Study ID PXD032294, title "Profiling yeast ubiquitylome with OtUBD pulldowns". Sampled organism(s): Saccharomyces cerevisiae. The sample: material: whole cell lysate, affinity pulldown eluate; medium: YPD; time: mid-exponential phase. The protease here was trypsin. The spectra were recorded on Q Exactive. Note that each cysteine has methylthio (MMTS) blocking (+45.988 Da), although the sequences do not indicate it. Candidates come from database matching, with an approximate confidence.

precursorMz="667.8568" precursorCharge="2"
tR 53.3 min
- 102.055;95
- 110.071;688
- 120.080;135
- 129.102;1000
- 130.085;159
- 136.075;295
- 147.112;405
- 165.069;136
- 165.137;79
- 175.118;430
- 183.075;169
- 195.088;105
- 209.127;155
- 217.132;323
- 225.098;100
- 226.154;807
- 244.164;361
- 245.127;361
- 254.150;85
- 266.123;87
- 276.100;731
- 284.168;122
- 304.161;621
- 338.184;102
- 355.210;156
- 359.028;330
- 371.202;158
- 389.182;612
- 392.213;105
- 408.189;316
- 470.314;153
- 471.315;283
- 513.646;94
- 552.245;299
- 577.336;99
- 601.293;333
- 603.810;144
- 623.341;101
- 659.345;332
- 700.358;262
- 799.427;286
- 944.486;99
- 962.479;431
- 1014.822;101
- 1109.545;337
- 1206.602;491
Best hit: KPFYVVTESHK
Chance of being right: 0.99
Mods: none
Monoisotopic mass: 1333.7030 Da
Intensity explained: 61%
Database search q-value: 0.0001
Protein match: Translation initiation factor eIF2B subunit alpha (GCN3, P14741)
Residues: 225-235
Taxon: Saccharomyces cerevisiae
Observed mass: 1333.699 Da
Annotated peaks: 102.055 = immonium E | 110.071 = immonium H | 120.080 = immonium F | 129.102 = y1-H2O | 130.085 = y1-NH3 | 136.075 = immonium Y | 147.112 = y1 | 209.127 = b2-NH3 | 217.132 = internal PF-CO | 225.098 = internal SH | 226.154 = b2 | 245.127 = internal PF | 284.168 = y2 | 355.210 = b3-H2O | 371.202 = y3 | 408.189 = internal PFY | 601.293 = y5 | 603.810 = y10 2+ | 659.345 = parent-NH3 2+ | 700.358 = y6 | 799.427 = y7 | 944.486 = y8-H2O | 962.479 = y8 | 1109.545 = y9 | 1206.602 = y10